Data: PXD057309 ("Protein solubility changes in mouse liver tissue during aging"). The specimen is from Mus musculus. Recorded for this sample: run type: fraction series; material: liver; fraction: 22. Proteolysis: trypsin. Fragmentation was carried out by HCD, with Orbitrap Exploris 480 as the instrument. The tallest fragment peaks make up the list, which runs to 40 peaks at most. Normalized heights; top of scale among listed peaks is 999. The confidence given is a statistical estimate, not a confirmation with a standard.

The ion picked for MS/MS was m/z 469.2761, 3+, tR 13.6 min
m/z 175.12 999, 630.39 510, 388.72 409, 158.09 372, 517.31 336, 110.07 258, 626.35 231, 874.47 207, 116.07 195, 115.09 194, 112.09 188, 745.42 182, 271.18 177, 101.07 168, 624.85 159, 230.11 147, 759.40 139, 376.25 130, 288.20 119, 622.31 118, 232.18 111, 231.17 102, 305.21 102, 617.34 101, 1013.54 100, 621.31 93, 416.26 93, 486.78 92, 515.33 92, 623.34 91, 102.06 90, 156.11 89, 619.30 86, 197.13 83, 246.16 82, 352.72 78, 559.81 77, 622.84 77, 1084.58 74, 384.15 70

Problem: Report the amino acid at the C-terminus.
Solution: Residue: arginine (R).

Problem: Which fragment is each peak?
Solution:
y1 +R	175.12
y2 +L	288.20
y3 +Q	416.26
y4 +T	517.31
y5 +I	630.39
y6 +D	745.42
y7 +E	874.47
b1 +(+304.21)-A	376.25
b4^2 +RED	388.72
b7^2 +ITQ	559.81
y1-NH3	158.09
y2-NH3	271.18
y8-NH3	1013.54
b2-NH3	515.33
b4-NH3	759.40
b6-H2O^2	486.78
int(TQ)	230.11
Q immonium	101.07
E immonium	102.06
R-NH3 immonium	112.09
whole tag	305.21

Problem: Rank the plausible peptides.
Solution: (+304.21)-AREDITQLR 99%

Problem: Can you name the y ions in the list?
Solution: y1, y2, y3, y4, y5, y6 and y7.

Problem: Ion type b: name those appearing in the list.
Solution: b1, b4 and b7.

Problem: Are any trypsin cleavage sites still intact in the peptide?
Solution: missed=1; after R2.

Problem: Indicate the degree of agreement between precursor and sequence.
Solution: With a calculated m/z of 469.2743, the error comes to +3.9 ppm.